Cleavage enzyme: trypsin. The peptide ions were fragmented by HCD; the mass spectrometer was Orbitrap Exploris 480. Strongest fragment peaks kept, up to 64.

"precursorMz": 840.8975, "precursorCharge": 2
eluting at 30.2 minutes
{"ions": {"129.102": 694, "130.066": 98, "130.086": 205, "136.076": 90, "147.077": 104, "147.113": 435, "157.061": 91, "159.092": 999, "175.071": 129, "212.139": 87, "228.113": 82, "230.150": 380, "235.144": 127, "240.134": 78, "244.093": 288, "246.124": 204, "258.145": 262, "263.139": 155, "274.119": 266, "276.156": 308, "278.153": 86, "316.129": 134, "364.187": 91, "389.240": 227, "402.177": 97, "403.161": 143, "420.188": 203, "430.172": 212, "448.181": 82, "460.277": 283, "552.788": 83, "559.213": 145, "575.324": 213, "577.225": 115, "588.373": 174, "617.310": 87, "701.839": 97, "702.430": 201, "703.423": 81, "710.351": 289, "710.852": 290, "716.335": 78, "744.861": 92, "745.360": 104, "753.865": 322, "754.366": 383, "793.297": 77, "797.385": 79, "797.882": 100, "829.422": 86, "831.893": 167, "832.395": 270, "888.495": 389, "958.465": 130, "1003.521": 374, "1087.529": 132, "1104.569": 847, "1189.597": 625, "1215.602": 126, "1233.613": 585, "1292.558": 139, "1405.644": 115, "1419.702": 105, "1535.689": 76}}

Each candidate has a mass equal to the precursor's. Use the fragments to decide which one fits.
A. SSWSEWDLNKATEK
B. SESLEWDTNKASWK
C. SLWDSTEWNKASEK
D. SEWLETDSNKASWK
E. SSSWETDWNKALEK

E, peptide SSSWETDWNKALEK. Series b and y, matched ions: 12 for A, 2 for B, 4 for C, 3 for D and 21 for E.

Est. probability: 0.99
What each peak is:
imm W	159.092
y9	1104.569
y1-H2O	129.102
y10	1233.613
y1	147.113
y7	888.495
y12(2+)+i	754.366
y8	1003.521
y12(2+)	753.865
y2	276.156
y11(2+)+i	710.852
y11(2+)	710.351
b3-H2O	244.093
y4	460.277
parent-H2O(2+)+i	832.395
SW internal	274.119
y2-H2O	258.145
y3	389.240
b4-H2O	430.172
y1-NH3	130.086
SW-CO internal	246.124
a4	420.188
y5	588.373
parent-H2O(2+)	831.893
b5-H2O	559.213
SWE internal	403.161
b11	1292.558
WE internal	316.129
b2	175.071
y10-H2O	1215.602
b5	577.225
b12	1405.644
y11	1419.702
y12-H2O(2+)+i	745.360
a2	147.077
y13(2+)+i	797.882
y11-NH3(2+)	701.839
y12-H2O(2+)	744.861
b2-H2O	157.061
y10(2+)	617.310
y9(2+)	552.788
b4	448.181
y13(2+)	797.385
b7	793.297